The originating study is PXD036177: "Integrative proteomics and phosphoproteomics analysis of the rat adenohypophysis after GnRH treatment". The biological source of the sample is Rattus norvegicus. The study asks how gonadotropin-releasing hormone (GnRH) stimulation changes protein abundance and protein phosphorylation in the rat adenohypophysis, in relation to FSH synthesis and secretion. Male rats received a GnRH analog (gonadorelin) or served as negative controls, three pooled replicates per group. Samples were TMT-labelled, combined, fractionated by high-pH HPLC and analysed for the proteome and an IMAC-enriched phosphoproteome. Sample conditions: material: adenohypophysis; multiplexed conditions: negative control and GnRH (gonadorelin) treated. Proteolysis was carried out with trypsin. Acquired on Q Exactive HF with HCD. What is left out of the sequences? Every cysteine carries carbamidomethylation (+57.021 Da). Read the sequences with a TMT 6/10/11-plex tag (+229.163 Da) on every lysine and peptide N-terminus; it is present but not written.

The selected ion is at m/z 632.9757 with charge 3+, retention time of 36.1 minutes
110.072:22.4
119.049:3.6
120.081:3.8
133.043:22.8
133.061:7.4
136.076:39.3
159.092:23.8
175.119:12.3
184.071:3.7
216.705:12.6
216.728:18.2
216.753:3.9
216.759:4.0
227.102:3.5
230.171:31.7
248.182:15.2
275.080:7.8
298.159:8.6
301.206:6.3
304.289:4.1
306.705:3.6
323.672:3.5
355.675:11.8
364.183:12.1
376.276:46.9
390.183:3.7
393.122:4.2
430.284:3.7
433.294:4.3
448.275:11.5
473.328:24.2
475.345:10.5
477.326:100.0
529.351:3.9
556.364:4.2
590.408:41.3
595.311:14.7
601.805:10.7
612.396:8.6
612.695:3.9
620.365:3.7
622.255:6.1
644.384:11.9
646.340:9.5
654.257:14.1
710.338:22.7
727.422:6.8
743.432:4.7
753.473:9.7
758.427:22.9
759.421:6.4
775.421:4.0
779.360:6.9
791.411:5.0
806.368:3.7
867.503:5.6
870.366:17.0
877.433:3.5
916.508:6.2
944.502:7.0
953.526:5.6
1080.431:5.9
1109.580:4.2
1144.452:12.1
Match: AFM(+15.99)DCCNYITK (prob. 99%)
Modified residues: oxidation on M3
Elemental formula: C76[13C]8H131N17[15N]2O24S3
Mass error: +3.5 ppm
Intensity explained: 52%
Backbone bonds with an ion: 10 of 10
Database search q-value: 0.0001
Source protein: Complement C3 (C3, P01026)
Observed mass: 1895.905 Da
Fragment ions: y2 (477.326), y1 (376.276), y3 (590.408), Imm-Y (136.076), cleaved tag (230.171), Imm-C(cam) (133.043), b4 (710.338), b5 (870.366), b3 (595.311), b7 (1144.452), b2 (448.275), y4 (753.473), b4-64 (646.340), internal CN (275.080), b1 (301.206), y5 (867.503), Imm-F (120.081), b5-64 (806.368)